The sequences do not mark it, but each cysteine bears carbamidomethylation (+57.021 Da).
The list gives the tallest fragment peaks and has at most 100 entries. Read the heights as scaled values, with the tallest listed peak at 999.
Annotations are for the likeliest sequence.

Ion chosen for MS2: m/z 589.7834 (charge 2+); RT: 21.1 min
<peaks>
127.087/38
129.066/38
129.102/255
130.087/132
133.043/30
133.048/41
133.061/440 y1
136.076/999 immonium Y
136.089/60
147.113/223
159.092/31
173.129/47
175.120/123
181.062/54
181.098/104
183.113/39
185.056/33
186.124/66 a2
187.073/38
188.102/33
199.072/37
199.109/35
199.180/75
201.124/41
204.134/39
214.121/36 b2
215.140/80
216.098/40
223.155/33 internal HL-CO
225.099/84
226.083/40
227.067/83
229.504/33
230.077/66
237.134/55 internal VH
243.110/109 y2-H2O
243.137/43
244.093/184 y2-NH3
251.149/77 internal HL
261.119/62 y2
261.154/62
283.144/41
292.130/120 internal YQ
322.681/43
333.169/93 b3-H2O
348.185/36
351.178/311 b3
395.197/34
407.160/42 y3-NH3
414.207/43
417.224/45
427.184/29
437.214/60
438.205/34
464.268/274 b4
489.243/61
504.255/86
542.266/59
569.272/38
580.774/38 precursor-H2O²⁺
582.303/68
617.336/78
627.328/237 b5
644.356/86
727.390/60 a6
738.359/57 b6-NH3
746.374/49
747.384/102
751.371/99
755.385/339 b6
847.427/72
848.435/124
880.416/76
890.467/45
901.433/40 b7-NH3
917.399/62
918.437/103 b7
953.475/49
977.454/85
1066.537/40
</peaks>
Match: NVHLYQYQN 99%
Formula: C53H75N15O16
Theoretical neutral mass: 1177.5516 Da
Precursor error: +0.5 ppm
Share of listed intensity explained: 50%
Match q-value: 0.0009
Precursor neutral mass: 1177.552 Da
Peptide ends: one end was not made by the enzyme
Residues the ladder does not order: N1-V2

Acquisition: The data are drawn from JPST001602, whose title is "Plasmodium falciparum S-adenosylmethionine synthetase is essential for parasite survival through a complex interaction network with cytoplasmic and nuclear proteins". Sample conditions: organism: Plasmodium falciparum; strain: NF54; extract: streptavidin pull-down of biotinylated proteins; method: nanoLC-MS/MS Orbitrap Exploris 480 DDA positive mode. Peptides were generated by digestion with trypsin. Fragmentation used: HCD.